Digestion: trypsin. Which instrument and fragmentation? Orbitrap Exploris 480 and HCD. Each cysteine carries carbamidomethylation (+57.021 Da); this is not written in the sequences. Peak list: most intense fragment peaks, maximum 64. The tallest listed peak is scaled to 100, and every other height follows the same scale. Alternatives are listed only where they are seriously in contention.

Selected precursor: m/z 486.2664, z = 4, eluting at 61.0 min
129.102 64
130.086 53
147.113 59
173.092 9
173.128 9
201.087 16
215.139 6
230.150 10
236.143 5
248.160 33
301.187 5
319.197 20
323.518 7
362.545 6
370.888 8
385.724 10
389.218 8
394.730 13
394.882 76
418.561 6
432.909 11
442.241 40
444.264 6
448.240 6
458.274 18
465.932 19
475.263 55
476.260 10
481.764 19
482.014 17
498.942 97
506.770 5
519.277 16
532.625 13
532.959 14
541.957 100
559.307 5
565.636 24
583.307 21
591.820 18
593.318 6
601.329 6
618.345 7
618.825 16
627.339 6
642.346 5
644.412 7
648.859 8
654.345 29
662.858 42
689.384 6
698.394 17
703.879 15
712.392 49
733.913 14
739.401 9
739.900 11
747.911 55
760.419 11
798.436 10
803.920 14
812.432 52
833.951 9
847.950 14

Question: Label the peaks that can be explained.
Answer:
147.113,y(1) +K
248.160,y(2) +T
319.197,y(3) +A
448.240,y(4) +E
519.277,y(5) +A
618.345,y(6) +V
689.384,y(7) +A
760.419,y(8) +A
601.329,y(12)++
812.432,b(7)
323.518,b(8)+++ +R
591.820,b(10)++ +VD
394.882,b(10)+++
627.339,b(11)++ +A
418.561,b(11)+++
662.858,b(12)++ +A
442.241,b(12)+++
712.392,b(13)++ +V
475.263,b(13)+++
747.911,b(14)++ +A
498.942,b(14)+++
541.957,b(15)+++ +E
847.950,b(16)++ +A
565.636,b(16)+++
129.102,y(1)-H2O
130.086,y(1)-NH3
230.150,y(2)-H2O
301.187,y(3)-H2O
476.260,b(8)-NH3++
583.307,b(10)-NH3++
618.825,b(11)-NH3++
654.345,b(12)-NH3++
703.879,b(13)-NH3++
739.401,b(14)-NH3++
803.920,b(15)-NH3++
481.764,precursor-H2O++++
482.014,precursor-NH3++++
173.092,internal AT
201.087,internal EA
739.900,b(14)-NH3++ M+1

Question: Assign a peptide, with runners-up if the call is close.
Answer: GRRELEARVDAAVAEATK
Conf.: 99%
Other possibilities: none

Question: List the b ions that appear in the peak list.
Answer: b7, b8, b10, b11, b12, b13, b14, b15 and b16.

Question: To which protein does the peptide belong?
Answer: non-specific serine/threonine protein kinase (LOC113507599, A0A7E5WZD4), residues 669 to 686.